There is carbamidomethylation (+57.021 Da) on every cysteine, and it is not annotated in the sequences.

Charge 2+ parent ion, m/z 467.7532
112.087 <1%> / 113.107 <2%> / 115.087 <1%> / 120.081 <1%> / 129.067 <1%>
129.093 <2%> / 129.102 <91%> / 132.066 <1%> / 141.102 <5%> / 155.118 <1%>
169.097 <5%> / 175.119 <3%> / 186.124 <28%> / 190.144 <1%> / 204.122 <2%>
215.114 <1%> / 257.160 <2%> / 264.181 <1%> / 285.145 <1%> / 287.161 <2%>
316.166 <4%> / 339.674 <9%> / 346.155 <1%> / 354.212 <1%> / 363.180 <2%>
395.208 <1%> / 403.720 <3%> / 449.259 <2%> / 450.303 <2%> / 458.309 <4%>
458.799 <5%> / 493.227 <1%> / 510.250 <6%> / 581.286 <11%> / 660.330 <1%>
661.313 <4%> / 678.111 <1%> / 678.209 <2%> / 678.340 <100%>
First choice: AGKPAFMGR
Chance of being right: 99%
Modified residues: none
Formula: C41H67N13O10S
Protein: Structural maintenance of chromosomes protein 5 (SMC5, Q8IY18)
Residues: 98-106
Observed mass: 933.492 Da
Fragment annotation: 175.119 y1; 363.180 y3; 510.250 y4; 581.286 y5; 678.340 y6; 339.674 y6++; 403.720 y7++; 129.067 b2; 257.160 b3; 354.212 b4; 215.114 y2-NH3; 346.155 y3-NH3; 493.227 y4-NH3; 661.313 y6-NH3; 395.208 y7-NH3++; 169.097 b4-NH3++; 204.122 b5-H2O++; 186.124 int(GK); 316.166 int(PAF); 112.087 immonium R-NH3; 120.081 immonium F

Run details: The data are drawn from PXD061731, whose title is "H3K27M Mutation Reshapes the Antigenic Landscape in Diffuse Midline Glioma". Sample from Homo sapiens. Sample conditions: strain: BT245; material: cells; genotype: H3K27M knockout (mutant H3F3A allele disrupted); health: diffuse midline glioma, H3K27-altered; treatment: untreated; medium: tumour stem medium; extract: HLA class I immunoprecipitation (W6/32). Was there a digestion step? No, the peptides were measured without protease treatment. Fragmentation by HCD; spectra measured on Orbitrap Exploris 480.